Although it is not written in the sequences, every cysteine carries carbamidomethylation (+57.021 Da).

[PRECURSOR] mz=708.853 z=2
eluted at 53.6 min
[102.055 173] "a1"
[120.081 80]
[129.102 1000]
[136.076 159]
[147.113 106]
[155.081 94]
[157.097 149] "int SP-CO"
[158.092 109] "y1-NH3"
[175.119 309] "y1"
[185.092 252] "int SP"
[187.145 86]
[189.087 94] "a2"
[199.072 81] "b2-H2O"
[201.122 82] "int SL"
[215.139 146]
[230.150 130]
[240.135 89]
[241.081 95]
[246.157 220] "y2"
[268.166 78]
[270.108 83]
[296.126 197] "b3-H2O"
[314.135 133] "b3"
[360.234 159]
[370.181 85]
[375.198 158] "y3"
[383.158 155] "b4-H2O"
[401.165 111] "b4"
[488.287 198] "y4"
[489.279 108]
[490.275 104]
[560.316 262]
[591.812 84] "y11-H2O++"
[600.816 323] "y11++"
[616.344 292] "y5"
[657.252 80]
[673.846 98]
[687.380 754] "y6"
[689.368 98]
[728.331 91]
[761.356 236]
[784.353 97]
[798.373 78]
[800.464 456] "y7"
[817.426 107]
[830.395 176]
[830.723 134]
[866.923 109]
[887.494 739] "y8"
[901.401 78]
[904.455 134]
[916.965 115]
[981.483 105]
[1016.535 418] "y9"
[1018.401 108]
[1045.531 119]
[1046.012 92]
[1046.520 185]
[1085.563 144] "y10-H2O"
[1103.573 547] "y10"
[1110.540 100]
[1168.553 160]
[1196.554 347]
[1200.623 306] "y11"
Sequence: ESPSESLAQIEAR
Est. probability: 0.99
Formula: C58H97N17O24 | Explained intensity: 53% | Cleavages seen: 11 of 12 | Protein: Ppg3 (TGME49_221630, S8FE23) | Location: 1603-1615 | Organism: Toxoplasma gondii

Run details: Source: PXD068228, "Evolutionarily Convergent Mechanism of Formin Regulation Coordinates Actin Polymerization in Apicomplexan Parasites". Sample source (organism): Toxoplasma gondii ME49. Sample details: strain: ME49; extract: in-gel tryptic digest. The protein sample was treated with trypsin for digestion. Tandem mass spectra were obtained on Orbitrap Eclipse.